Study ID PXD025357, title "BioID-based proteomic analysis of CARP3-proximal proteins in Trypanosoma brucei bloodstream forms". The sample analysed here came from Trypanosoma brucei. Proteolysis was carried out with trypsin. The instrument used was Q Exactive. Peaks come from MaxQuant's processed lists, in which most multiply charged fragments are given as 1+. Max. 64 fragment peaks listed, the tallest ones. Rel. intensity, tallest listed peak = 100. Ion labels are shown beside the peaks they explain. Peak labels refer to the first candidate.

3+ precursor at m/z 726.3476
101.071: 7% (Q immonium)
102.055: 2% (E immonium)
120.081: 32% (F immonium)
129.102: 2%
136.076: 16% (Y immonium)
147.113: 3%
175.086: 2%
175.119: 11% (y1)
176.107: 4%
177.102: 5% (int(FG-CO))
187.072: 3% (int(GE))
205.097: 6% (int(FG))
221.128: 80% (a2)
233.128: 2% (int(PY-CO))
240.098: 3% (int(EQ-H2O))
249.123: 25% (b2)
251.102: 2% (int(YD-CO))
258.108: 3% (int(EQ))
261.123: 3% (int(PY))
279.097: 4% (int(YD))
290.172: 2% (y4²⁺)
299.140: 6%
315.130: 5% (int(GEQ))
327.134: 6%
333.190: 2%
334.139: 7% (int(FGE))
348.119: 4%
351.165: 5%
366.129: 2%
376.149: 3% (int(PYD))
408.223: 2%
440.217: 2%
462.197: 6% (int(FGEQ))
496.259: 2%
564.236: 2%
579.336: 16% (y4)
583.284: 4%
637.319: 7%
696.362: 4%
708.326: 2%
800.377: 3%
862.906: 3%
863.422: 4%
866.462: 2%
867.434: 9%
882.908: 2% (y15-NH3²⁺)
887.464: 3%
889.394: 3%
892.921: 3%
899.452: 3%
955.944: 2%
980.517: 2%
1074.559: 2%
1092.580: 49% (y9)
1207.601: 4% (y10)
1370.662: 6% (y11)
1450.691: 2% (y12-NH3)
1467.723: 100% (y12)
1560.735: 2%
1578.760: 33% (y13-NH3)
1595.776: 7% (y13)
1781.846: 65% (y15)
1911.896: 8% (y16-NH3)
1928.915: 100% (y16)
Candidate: TFFGEQPYDTSPIDFTRR
Posterior probability: 0.99
Next best: none in contention
Formula: C99H141N25O31
Bonds covered: 9 of 17
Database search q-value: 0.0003
Taxon: Trypanosoma brucei
Order not shown by the fragments: T1-F2, G4-E5, T10-D14, F15-R17